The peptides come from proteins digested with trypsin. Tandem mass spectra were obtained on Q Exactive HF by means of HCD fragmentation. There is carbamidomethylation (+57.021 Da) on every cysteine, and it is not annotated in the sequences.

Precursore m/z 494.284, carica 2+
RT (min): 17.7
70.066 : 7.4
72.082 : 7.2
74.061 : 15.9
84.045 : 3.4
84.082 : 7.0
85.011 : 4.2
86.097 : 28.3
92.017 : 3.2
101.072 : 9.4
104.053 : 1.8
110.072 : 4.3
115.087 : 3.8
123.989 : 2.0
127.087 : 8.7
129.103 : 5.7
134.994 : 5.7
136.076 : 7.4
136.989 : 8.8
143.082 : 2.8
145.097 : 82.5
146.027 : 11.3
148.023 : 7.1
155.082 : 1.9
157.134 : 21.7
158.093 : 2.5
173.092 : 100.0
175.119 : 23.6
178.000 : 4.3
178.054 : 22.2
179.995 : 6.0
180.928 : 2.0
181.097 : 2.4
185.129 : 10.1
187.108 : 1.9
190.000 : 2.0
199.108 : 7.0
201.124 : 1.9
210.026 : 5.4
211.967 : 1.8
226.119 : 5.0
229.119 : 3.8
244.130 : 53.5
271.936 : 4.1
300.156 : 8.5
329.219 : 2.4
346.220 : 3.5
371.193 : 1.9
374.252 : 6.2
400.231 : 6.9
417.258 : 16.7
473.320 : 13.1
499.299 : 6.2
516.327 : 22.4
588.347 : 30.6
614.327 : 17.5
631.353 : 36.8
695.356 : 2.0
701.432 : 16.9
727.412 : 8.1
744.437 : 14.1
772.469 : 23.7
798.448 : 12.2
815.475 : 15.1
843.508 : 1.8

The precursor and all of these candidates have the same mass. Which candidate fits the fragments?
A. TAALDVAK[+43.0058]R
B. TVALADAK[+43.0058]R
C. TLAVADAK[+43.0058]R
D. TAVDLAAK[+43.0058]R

TAALDVAK[+43.0058]R, choice A. Ion matches (b and y): 9 for A, 4 for B, 3 for C and 5 for D.

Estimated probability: 90%
Peaks accounted for: b2 (173.092); a2 (145.097); b3 (244.130); y5 (631.353); immonium L/I (86.097); y1 (175.119); y4 (516.327); AL-CO internal (157.134); y5-NH3 (614.327); y3 (417.258); a1 (74.061); y7 (815.475); y6 (744.437); y7-NH3 (798.448); AL internal (185.129); ALD internal (300.156); y6-NH3 (727.412); immonium V (72.082); y3-NH3 (400.231); y4-NH3 (499.299); b3-H2O (226.119); AA-CO internal (115.087); LD internal (229.119); y2 (346.220); AA internal (143.082); y1-NH3 (158.093); b2-H2O (155.082); AALD internal (371.193); LD-CO internal (201.124)